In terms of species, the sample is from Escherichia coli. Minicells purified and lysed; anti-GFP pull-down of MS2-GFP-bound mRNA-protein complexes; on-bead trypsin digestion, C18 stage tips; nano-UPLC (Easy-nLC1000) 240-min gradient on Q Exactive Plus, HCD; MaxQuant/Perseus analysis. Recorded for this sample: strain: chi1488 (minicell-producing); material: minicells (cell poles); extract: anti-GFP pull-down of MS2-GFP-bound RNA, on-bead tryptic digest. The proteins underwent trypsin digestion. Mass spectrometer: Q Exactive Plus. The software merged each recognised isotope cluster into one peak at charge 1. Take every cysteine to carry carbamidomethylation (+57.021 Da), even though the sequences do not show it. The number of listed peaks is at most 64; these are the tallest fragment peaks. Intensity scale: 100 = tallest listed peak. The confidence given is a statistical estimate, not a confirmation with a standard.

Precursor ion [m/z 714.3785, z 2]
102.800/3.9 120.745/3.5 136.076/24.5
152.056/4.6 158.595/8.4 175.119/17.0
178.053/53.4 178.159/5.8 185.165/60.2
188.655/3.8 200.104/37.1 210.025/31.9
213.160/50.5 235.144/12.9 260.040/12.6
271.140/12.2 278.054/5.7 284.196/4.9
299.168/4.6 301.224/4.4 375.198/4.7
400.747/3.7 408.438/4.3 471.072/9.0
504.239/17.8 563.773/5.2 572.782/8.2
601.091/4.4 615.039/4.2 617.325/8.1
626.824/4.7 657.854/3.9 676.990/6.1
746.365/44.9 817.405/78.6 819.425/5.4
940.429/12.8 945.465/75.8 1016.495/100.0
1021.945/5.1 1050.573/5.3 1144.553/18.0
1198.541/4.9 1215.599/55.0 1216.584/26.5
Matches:
* IVAQAQAEIEAER | confident
Calculated mass: 1426.7416 Da; Mass error: +0.6 ppm; Explained intensity: 69%; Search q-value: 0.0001; Source protein: ATP synthase subunit b (atpF, P0ABA2); Location: 101-113; Residues whose order the peaks leave open: I1-V2, A11-E12
Identified fragments: 175.119 -> y1; 185.165 -> a2; 200.104 -> int(AQ); 213.160 -> b2; 271.140 -> int(AQA); 284.196 -> b3; 299.168 -> int(VAQ); 375.198 -> y3; 504.239 -> y4; 563.773 -> y10-H2O++; 572.782 -> y10++; 617.325 -> y5; 746.365 -> y6; 817.405 -> y7; 945.465 -> y8; 1016.495 -> y9; 1144.553 -> y10; 1215.599 -> y11